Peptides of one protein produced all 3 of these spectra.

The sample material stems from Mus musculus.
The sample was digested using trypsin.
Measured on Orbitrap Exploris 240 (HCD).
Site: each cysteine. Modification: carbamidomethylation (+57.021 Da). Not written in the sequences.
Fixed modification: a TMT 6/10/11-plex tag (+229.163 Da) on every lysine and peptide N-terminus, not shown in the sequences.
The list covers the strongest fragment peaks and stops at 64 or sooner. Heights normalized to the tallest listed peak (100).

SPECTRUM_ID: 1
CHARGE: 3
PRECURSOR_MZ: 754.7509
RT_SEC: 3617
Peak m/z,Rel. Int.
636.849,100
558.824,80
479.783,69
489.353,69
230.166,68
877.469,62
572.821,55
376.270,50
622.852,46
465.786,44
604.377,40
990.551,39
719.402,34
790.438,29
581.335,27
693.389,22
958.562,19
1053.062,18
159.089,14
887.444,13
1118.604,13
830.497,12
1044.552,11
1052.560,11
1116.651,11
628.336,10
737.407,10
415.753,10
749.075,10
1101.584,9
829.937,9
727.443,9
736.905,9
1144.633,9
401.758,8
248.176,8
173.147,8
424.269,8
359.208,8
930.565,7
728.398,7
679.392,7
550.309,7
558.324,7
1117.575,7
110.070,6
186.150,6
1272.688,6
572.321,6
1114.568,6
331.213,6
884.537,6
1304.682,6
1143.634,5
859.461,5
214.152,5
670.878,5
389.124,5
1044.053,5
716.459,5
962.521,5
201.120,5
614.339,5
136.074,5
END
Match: EKNQWQLSADDLK, 0.99
Assigned peaks: Imm-W (159.089), int(LS) (201.120), whole tag (230.166), a1 (331.213), b1 (359.208), y1 (376.270), int(SADD) (389.124), b3(2+) (415.753), b4(2+) (479.783), y2 (489.353), b5(2+) (572.821), y3 (604.377), b6-17(2+) (628.336), b6(2+) (636.849), b7(2+) (693.389), b2 (716.459), y4 (719.402), b8-17(2+) (728.398), b8(2+) (736.905), b8(2+) 13C (737.407), prec-17(3+) (749.075), y5 (790.438), b10(2+) (829.937), b3 (830.497), y6-18 (859.461), y6 (877.469), b11(2+) (887.444), a4 (930.565), b4 (958.562), y7 (990.551), y8-17 (1101.584), y8 (1118.604), b5 (1144.633), b6 (1272.688), y9 (1304.682)

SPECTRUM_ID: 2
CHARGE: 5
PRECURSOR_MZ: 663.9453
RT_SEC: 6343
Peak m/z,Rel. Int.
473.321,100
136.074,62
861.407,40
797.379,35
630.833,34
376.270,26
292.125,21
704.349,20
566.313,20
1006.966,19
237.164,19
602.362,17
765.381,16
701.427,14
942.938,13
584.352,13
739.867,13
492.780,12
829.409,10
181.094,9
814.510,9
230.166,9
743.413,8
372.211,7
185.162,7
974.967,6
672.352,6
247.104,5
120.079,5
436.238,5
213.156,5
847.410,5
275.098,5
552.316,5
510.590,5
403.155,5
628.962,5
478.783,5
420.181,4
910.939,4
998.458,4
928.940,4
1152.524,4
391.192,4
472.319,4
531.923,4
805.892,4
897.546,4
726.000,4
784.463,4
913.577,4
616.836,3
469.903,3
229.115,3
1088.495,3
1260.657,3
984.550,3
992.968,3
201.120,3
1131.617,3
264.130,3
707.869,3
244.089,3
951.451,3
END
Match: ERLDQLFEM[Oxidation]ADQYQYQVVLVEPK, 0.99
Assigned peaks: Imm-F (120.079), Imm-Y (136.074), int(VL-28) (185.162), int(LD-28) (201.120), int(VL) (213.156), int(LD) (229.115), whole tag (230.166), y2(2+) (237.164), int(DQ) (244.089), int(QY-28) (264.130), int(QY) (292.125), b4(2+) (372.211), y1 (376.270), int(YQV) (391.192), int(QYQ) (420.181), b5(2+) (436.238), y2 (473.321), b6(2+) (492.780), b7(2+) (566.313), y3-18 (584.352), y3 (602.362), b8(2+) (630.833), y4 (701.427), b9(2+) (704.349), b10(2+) (739.867), b4 (743.413), b11(2+) (797.379), y5 (814.510), b12(2+) (861.407), y6 (913.577), b13(2+) (942.938), b6 (984.550), b14-17(2+) (998.458), b14(2+) (1006.966), b15(2+) (1088.495), b7 (1131.617), b16(2+) (1152.524), b8 (1260.657)

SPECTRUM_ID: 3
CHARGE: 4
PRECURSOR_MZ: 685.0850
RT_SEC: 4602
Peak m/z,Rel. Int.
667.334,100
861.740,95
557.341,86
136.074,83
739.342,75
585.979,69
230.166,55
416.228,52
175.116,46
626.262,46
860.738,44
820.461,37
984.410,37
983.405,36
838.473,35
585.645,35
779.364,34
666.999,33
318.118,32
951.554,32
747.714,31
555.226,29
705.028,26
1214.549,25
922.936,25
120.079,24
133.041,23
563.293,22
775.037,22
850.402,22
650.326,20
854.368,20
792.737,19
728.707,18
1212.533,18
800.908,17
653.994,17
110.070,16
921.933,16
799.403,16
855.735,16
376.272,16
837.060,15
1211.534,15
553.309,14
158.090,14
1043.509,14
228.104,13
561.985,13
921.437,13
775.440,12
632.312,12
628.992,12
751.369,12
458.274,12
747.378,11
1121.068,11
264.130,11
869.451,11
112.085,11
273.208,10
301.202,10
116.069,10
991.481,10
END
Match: ADFSEAYKRLDEDLAGYCR, 0.99
Assigned peaks: Imm-R-17 (112.085), Imm-F (120.079), Imm-C(cam) (133.041), Imm-Y (136.074), y1-17 (158.090), y1 (175.116), whole tag (230.166), a1 (273.208), b1 (301.202), y2-17 (318.118), b2 (416.228), y4 (555.226), b3 (563.293), b11(3+) (585.645), b11(3+) 13C (585.979), y5 (626.262), b4-18 (632.312), b4 (650.326), b13(3+) (666.999), y6 (739.342), b16(3+) (747.378), a5 (751.369), b5 (779.364), b6 (850.402), y7 (854.368), b11-17(2+) (869.451), y8 (983.405), y8 13C (984.410), b13-17(2+) (991.481)

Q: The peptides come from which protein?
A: 2',3'-cyclic-nucleotide 3'-phosphodiesterase (Cnp, P16330).

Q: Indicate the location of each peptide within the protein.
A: ADFSEAYKRLDEDLAGYCR (94-112), ERLDQLFEMADQYQYQVVLVEPK (128-150), EKNQWQLSADDLK (162-174).

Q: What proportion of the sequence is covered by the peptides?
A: They cover 55 of 420 residues (13%).